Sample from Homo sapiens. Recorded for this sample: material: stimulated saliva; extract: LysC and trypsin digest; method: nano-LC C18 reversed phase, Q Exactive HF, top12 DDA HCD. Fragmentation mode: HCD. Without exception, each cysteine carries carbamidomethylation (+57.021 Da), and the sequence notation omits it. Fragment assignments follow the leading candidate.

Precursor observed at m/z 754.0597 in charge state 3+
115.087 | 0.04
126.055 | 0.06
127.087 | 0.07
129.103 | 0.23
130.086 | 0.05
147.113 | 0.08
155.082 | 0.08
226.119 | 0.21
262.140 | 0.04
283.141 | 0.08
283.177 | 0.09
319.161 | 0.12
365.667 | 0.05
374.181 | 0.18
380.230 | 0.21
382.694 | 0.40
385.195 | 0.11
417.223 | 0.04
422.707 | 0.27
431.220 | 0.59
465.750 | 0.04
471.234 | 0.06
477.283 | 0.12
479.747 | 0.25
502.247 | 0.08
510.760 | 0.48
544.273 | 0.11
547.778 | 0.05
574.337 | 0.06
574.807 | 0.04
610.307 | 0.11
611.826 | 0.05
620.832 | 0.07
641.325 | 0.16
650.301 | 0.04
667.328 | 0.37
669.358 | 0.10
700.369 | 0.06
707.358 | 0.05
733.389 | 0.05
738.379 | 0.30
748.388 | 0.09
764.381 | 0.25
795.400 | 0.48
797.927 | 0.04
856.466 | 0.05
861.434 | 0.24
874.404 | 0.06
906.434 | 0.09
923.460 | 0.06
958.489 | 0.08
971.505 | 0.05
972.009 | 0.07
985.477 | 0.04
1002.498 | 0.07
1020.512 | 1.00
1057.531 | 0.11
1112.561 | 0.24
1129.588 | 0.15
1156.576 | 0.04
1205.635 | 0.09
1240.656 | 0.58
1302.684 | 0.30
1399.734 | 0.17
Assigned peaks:
147.113	y1
262.140	y2
319.161	y3
544.273	y5
641.325	y6
738.379	y7
795.400	y8
923.460	y9
1020.512	y10
510.760	y10^2
574.807	y11^2
1205.635	y12
1302.684	y13
1399.734	y14
700.369	y14^2
385.195	b4
610.307	b6
667.328	b7
764.381	b8
382.694	b8^2
861.434	b9
431.220	b9^2
958.489	b10
479.747	b10^2
1112.561	b12
1240.656	b13
620.832	b13^2
669.358	b14^2
733.389	b15^2
971.505	b20^2
1057.531	b22^2
129.103	y1-H2O
130.086	y1-NH3
906.434	y9-NH3
1002.498	y10-H2O
502.247	y10-NH3^2
650.301	b7-NH3
374.181	b8-NH3^2
422.707	b9-NH3^2
471.234	b10-NH3^2
547.778	b12-H2O^2
611.826	b13-H2O^2
748.388	prec-NH3^3
127.087	internal GP-CO
155.082	internal GP
226.119	internal PQ
283.141	internal PQG
283.177	internal PGK
380.230	internal PPGK
477.283	internal PPPGK
574.337	internal PPPPGK
972.009	b20^2 isotope
Putative peptide: GGNRPQGPPPPGKPQGPPPQGDK
Confidence: almost certain, 99%
Modified residues: none
Formula: C98H154N32O30
Monoisotopic mass: 2259.1509 Da
Error: +2.8 ppm
Bond coverage: 17 of 22
Protein: Basic salivary proline-rich protein 1 (PRB1, P04280)
Residues: 247-269
Neutral mass: 2259.157 Da